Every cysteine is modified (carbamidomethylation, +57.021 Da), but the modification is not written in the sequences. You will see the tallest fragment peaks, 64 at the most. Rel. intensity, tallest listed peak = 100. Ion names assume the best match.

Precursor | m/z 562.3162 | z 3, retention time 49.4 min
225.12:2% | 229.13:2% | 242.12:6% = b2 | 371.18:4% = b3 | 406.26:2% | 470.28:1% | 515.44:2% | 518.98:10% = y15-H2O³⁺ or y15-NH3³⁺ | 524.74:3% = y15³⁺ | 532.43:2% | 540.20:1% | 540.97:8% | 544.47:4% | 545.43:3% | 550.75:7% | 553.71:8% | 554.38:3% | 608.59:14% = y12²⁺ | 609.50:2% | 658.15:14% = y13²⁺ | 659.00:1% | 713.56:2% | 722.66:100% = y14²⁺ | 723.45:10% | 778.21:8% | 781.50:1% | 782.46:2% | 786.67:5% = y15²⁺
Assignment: IQEVVSNVGRVSGNVK
Confidence: highly likely, 90%
PTMs: none
Chemical formula: C71H125N23O24
Monoisotopic mass: 1683.9268 Da
Error: -0.0 ppm
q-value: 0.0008
From protein: ATP synthase gamma chain (atpG, P37810)
Position in protein: 49-64
Residues the ladder does not order: V5-K16

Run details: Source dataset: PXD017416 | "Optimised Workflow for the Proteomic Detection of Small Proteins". The sample under study is from Bacillus subtilis subsp. subtilis str. 168. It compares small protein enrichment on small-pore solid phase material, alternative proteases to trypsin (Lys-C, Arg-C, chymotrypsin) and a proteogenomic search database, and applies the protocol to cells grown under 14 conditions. Conditions of this sample: strain: 168 trp+; material: cells; extract: Lys-C digest; method: LTQ Orbitrap Elite, CID. Proteolytic enzyme: trypsin. The method of fragmentation was CID. The fragment scans are low resolution (about ±0.5 m/z).